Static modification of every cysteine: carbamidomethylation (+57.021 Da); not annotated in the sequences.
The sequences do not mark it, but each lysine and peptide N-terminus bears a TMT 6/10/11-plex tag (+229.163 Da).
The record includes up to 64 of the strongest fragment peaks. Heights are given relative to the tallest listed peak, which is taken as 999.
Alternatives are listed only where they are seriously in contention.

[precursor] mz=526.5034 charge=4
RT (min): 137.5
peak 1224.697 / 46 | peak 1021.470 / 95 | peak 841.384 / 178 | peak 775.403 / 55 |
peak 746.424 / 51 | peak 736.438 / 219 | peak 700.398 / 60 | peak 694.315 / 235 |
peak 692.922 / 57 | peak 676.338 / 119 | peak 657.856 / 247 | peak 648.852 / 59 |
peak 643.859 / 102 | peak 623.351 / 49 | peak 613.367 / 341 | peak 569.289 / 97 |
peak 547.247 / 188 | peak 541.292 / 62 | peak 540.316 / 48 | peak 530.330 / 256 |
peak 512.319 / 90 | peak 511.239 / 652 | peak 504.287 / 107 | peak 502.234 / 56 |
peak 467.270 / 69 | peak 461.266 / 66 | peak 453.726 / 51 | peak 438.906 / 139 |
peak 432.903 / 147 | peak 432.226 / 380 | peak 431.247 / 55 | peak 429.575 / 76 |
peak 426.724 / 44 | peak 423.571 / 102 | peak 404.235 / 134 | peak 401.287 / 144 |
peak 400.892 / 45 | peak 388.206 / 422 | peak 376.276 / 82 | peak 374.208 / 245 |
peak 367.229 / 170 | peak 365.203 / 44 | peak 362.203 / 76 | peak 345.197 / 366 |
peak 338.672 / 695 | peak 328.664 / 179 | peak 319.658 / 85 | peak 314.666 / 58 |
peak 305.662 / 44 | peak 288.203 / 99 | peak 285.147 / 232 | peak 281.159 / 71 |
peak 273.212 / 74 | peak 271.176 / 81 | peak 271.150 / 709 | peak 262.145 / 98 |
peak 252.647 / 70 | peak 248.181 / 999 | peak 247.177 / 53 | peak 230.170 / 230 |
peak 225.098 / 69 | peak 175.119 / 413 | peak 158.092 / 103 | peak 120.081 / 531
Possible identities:
  HHGDVMDLQFFDQER (prob. 0.99)
Elemental formula: C89[13C]4H136N25[15N]O28S
Calculated mass: 2101.9843 Da
Precursor mass error: +0.1 ppm
Backbone bonds with an ion: 11 of 14
Protein: Nucleoporin Nup43 (NUP43, Q8NFH3)
Location: 73-87
Taxon: Homo sapiens
Stretches of unproven order: L8-Q9, D12-E14
Interpreted peaks:
* 120.081 = imm(F)
* 158.092 = y1-NH3
* 175.119 = y1
* 230.170 = intact tag
* 252.647 = b2++
* 281.159 = b3++
* 338.672 = b4++
* 367.229 = b1
* 388.206 = b5++
* 453.726 = b6++
* 502.234 = b7-H2O++
* 504.287 = b2
* 511.239 = b7++
* 547.247 = y4
* 676.338 = b4
* 694.315 = y5
* 775.403 = b5
* 841.384 = y6
* 1021.470 = b7

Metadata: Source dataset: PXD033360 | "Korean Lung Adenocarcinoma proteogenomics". The biological source of the sample is Homo sapiens. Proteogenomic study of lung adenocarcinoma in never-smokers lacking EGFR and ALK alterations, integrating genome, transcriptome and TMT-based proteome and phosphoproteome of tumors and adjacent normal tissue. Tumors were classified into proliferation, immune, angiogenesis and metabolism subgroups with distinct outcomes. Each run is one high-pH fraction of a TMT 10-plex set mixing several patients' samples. Sample details: material: lung tissue; clinical group: never-smoker lung adenocarcinoma without EGFR or ALK alteration; extract: tryptic peptides, high-pH reversed-phase fraction, global proteome; fraction: 1. The digesting enzyme was trypsin. Recorded with HCD fragmentation (instrument: Q Exactive).